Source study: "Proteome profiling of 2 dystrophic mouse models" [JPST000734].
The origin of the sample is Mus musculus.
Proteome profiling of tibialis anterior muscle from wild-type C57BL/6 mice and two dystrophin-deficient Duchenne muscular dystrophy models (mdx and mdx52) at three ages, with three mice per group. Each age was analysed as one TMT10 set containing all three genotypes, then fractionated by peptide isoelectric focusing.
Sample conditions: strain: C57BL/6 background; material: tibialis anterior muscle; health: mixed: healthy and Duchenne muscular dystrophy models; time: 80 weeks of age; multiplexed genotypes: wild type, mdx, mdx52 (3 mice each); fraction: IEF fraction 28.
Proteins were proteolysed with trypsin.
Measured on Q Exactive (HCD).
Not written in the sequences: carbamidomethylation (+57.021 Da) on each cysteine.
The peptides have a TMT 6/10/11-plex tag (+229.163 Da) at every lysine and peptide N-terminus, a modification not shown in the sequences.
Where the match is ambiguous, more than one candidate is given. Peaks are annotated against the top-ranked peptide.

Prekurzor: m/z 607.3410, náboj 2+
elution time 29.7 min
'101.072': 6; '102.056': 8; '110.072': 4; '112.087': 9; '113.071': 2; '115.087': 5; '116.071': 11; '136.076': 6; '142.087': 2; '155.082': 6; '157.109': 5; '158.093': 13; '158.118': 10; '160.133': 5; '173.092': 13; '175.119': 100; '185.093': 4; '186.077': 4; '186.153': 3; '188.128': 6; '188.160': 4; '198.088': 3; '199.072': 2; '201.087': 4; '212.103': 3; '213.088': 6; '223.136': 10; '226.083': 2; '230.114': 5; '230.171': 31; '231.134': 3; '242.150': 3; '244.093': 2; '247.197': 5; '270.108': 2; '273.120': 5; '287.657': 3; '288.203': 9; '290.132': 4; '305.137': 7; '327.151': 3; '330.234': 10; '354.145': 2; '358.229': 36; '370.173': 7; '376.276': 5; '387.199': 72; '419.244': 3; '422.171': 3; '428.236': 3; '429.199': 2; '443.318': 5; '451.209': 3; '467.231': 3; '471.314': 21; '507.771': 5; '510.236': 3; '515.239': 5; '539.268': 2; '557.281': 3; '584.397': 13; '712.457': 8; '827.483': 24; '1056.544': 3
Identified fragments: immonium Q 101.072, immonium R-NH3 112.087, y(1)-H2O 157.109, y(1)-NH3 158.093, y(1) 175.119, int DP-CO 185.093, int DP 213.088, intact tag 230.171, int LQ 242.150, int QD 244.093, y(2)-NH3 273.120, a(1) 330.234, b(1) 358.229, y(3)-NH3 370.173, y(3) 387.199, a(2) 443.318, b(2) 471.314, b(3) 584.397, b(4) 712.457, b(5) 827.483
Candidate: QILQDPDR
Assignment confidence: very likely, 95%
Alternative assignments: none close
Calculated monoisotopic mass: 1212.6665 Da
Share of listed intensity explained: 66%
From protein: Myosin XVIIIb (Myo18b, E9PV66)
Location: 528-535
Precursor neutral mass: 1212.667 Da